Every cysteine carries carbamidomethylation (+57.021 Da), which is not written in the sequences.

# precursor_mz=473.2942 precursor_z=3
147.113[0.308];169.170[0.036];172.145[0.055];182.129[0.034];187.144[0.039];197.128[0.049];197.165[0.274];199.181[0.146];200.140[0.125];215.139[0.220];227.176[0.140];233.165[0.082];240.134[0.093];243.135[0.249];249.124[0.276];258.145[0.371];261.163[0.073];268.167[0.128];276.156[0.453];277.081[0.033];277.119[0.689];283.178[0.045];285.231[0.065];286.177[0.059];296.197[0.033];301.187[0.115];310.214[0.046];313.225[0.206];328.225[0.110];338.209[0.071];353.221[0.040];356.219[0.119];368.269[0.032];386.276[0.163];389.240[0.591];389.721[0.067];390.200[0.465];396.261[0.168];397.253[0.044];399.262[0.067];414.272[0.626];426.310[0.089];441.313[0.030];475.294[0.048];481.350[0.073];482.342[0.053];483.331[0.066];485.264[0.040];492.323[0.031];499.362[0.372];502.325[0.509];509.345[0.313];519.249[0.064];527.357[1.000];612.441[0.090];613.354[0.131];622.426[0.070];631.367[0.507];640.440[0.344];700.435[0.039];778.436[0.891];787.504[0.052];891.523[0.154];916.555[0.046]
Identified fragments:
  527.357 b5
  778.436 y6
  277.119 internal-FE
  414.272 b4
  389.240 y3
  502.325 y4
  631.367 y5
  390.200 internal-IFE
  276.156 y2
  499.362 a5
  258.145 y2-H2O
  640.440 b6
  509.345 b5-H2O
  147.113 y1
  249.124 internal-FE-CO
  243.135 internal-EI
  215.139 internal-TI
  396.261 b4-H2O
  386.276 a4
  891.523 y7
  199.181 internal-IL-CO
  227.176 internal-IL
  613.354 y5-H2O
  268.167 internal-ATI-H2O
  200.140 b2
  356.219 internal-EIL
  301.187 b3
  328.225 internal-TIL
  338.209 internal-EIL-H2O
  622.426 b6-H2O
  389.721 y6²⁺
  399.262 internal-ATIL
  286.177 internal-ATI
  172.145 a2
  787.504 b7
  197.128 internal-TI-H2O
  916.555 b8
  310.214 internal-TIL-H2O
  283.178 b3-H2O
  485.264 internal-EILE
  187.144 internal-TI-CO
  182.129 b2-H2O
Proposed peptide: KATILIFEILEK - 99%
Modified residues: none
Chemical formula: C68H116N14O18
Calculated mass: 1416.8592 Da
Cleavages seen: 10 of 11
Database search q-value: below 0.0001

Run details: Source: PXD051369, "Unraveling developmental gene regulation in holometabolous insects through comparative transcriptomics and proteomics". Material from Bombyx mori was analysed. Sample conditions: material: whole animal; time: pupa, day 3 post-pupation; stage: pupa. The peptides come from proteins digested with trypsin. Instrument used: Orbitrap Exploris 480. Fragmentation used: HCD.